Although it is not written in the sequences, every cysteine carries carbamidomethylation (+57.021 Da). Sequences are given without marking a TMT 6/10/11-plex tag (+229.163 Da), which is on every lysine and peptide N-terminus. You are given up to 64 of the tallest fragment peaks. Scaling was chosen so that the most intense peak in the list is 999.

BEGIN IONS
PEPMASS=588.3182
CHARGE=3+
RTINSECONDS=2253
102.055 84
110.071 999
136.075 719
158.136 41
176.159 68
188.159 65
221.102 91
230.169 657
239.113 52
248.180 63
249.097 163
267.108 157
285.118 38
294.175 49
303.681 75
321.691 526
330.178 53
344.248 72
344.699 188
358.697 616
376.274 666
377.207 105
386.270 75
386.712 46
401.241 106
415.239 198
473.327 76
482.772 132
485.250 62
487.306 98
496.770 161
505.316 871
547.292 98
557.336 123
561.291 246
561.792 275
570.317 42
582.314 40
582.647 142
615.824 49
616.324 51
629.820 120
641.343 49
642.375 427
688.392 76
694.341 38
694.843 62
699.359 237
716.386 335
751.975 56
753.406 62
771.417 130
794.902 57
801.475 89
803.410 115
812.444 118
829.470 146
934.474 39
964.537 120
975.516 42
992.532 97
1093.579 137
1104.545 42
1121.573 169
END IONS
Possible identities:
* RGSGELYEHEK (0.99)
Calculated mass: 1761.9415 Da; Precursor mass error: -5.0 ppm; Cleavages seen: 8 of 10; Neutral mass: 1761.933 Da; Order not shown by the fragments: G2-G4
Fragment assignments: 102.055 is immonium E, 110.071 is immonium H, 136.075 is immonium Y, 230.169 is tag ion, 239.113 is int(EH-CO), 249.097 is int(EH-H2O), 267.108 is int(EH), 294.175 is b4^2+, 321.691 is y3^2+, 358.697 is b5^2+, 376.274 is y1, 377.207 is y4-H2O^2+, 386.270 is b1, 415.239 is b6^2+, 487.306 is y2-H2O, 496.770 is b7^2+, 505.316 is y2, 561.291 is b8^2+, 561.792 is b8^2+ 13C, 570.317 is b4-NH3, 582.314 is prec-H2O^3+, 582.647 is prec-NH3^3+, 629.820 is b9^2+, 642.375 is y3, 688.392 is a5, 694.341 is b10^2+, 694.843 is b10^2+ 13C, 699.359 is b5-NH3, 716.386 is b5, 753.406 is y4-H2O, 771.417 is y4, 801.475 is a6, 812.444 is b6-NH3, 829.470 is b6, 934.474 is y5, 964.537 is a7, 992.532 is b7, 1093.579 is a8, 1104.545 is b8-NH3, 1121.573 is b8

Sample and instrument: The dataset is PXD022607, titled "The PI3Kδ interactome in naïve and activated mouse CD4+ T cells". The sample derives from Mus musculus. The sample: material: CD4+ T cell blasts; extract: streptavidin affinity purification; mixed: p110δ-AviTag vs control pull-down, unstimulated vs TCR-stimulated. Digestion enzyme: trypsin. Acquisition details: instrument Q Exactive Plus, fragmentation HCD.